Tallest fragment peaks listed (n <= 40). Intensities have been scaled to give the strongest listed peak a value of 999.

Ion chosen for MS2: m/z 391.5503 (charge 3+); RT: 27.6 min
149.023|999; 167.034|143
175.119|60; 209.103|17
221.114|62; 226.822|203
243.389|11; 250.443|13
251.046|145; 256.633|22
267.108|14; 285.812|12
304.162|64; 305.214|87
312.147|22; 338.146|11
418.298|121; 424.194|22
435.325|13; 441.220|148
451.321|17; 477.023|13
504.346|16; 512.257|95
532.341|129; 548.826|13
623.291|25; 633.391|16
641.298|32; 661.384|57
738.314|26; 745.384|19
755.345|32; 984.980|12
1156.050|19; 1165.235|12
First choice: (+304.21)-LNEAHER
Confidence in the match: 99%
Chemical formula: C43[13C]7H82N14[15N]2O16 | Precursor error: +1.7 ppm | Share of listed intensity explained: 38% | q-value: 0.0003 | From protein: Hypthetical protein (Bd2100, Q6MLB4) | Position in protein: 166-172 | Taxon: Bdellovibrio bacteriovorus | Observed mass: 1171.629 Da | Order taken from the database: none
Assignments: [(175.12, "y1"), (304.16, "y2"), (441.22, "y3"), (221.11, "y3^2"), (512.26, "y4"), (256.63, "y4^2"), (641.30, "y5"), (755.35, "y6"), (418.30, "b1"), (532.34, "b2"), (661.38, "b3"), (424.19, "y3-NH3"), (623.29, "y5-H2O"), (312.15, "y5-H2O^2"), (738.31, "y6-NH3"), (504.35, "a2"), (633.39, "a3"), (338.15, "EAH internal"), (305.21, "intact tag")]

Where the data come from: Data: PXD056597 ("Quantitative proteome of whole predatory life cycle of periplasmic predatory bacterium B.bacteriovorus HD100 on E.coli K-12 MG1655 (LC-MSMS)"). The biological material was derived from Bdellovibrio bacteriovorus HD100. Sample details: strain: HD100 and K-12 MG1655; material: cell pellet; genotype: wild type; medium: Ca/HEPES buffer. The digest was prepared with trypsin. Acquired on Orbitrap Fusion Lumos.